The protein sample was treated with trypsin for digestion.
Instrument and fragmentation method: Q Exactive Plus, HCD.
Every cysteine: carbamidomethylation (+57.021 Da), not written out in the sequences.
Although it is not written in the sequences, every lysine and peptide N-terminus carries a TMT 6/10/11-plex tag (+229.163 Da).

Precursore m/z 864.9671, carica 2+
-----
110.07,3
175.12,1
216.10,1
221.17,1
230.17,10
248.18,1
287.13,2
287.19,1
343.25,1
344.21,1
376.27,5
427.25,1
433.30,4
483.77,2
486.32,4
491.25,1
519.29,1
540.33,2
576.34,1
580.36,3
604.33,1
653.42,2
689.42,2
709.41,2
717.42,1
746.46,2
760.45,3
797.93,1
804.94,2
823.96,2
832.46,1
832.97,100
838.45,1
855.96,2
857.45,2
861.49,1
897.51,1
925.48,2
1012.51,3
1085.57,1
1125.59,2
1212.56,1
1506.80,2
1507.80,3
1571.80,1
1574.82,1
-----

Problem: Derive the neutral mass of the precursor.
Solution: 1727.920 Da, from (m/z − 1.00728) × 2.

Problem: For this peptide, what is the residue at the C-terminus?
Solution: That is lysine (K).

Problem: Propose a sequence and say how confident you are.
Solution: GGM(+15.99)ILSSEEFGK
Match probability: 99%

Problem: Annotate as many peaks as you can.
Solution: 376.27 is y1, 433.30 is y2, 580.36 is y3, 709.41 is y4, 838.45 is y5, 925.48 is y6, 1012.51 is y7, 1125.59 is y8, 287.19 is b1, 344.21 is b2, 491.25 is b3, 604.33 is b4, 717.42 is b5, 427.25 is b3-CH4SO, 540.33 is b4-CH4SO, 653.42 is b5-CH4SO, 1085.57 is b9-CH4SO, 576.34 is a4, 689.42 is a5, 832.97 is p-CH4SO 2+, 855.96 is p-H2O 2+, 230.17 is intact tag